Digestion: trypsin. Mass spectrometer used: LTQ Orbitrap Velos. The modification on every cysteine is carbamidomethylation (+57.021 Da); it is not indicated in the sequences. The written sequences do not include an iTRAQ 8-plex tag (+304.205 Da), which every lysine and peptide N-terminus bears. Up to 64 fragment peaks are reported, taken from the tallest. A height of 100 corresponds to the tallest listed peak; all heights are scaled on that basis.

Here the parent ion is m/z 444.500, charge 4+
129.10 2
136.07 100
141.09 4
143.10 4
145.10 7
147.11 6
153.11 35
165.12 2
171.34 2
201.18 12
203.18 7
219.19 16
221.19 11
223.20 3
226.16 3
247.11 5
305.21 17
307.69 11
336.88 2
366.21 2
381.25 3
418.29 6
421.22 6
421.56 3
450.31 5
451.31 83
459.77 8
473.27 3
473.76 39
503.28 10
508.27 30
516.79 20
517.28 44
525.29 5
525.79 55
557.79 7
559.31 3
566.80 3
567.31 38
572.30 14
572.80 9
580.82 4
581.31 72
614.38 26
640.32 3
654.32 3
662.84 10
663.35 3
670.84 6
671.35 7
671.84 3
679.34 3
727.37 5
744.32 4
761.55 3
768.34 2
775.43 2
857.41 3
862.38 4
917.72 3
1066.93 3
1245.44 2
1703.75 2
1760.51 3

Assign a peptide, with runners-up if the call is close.
1. INREESQYK (90%)

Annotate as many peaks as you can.
ion	m/z
Y immonium	136.07
y1++	226.16
cleaved tag	305.21
y2++	307.69
b1	418.29
y1	451.31
b5++	473.76
b6-H2O++	508.27
b6++	517.28
b7-H2O++	572.30
b7-NH3++	572.80
b7++	581.31
y2	614.38
b8-NH3++	654.32
b8++	662.84
y8-NH3++	670.84
y8-NH3++ iso1	671.35
y8++	679.34